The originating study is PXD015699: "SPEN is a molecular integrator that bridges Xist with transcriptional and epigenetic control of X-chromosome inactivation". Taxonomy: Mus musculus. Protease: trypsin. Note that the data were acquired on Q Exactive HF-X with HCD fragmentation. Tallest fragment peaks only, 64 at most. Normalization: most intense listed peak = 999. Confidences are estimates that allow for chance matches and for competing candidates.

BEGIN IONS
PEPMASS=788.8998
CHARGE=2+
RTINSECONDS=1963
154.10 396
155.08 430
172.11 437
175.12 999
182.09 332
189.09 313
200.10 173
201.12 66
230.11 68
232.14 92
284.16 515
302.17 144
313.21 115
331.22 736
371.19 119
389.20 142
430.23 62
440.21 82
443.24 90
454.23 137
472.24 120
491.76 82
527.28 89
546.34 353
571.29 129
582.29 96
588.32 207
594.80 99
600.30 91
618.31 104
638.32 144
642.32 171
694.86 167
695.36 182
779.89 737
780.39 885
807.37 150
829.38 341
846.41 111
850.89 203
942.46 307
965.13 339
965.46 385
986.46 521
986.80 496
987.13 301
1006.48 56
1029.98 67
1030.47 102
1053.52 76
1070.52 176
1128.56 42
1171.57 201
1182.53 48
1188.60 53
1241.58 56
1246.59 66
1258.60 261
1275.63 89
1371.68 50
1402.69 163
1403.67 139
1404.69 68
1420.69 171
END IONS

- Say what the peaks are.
  175.12 is y1, 331.22 is y2, 588.32 is y4, 846.41 is y6, 1188.60 is y9, 594.80 is y9 2+, 1275.63 is y10, 638.32 is y10 2+, 694.86 is y11 2+, 189.09 is b2, 302.17 is b3, 389.20 is b4, 618.31 is b6, 1246.59 is b11, 1402.69 is b12, 313.21 is y2-H2O, 443.24 is y3-NH3, 571.29 is y4-NH3, 829.38 is y6-NH3, 942.46 is y7-NH3, 1070.52 is y8-NH3, 1171.57 is y9-NH3, 1258.60 is y10-NH3, 1371.68 is y11-NH3, 284.16 is b3-H2O, 371.19 is b4-H2O, 472.24 is b5-H2O, 600.30 is b6-H2O, 779.89 is p-H2O 2+, 780.39 is p-NH3 2+, 201.12 is internal-LS, 230.11 is internal-TQ, 430.23 is internal-LSTQ, 695.36 is y11 2+ isotope

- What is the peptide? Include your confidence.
  1) STLSTQLEEQERR - confident

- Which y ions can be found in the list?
  y1, y2, y4, y6, y9, y10 and y11.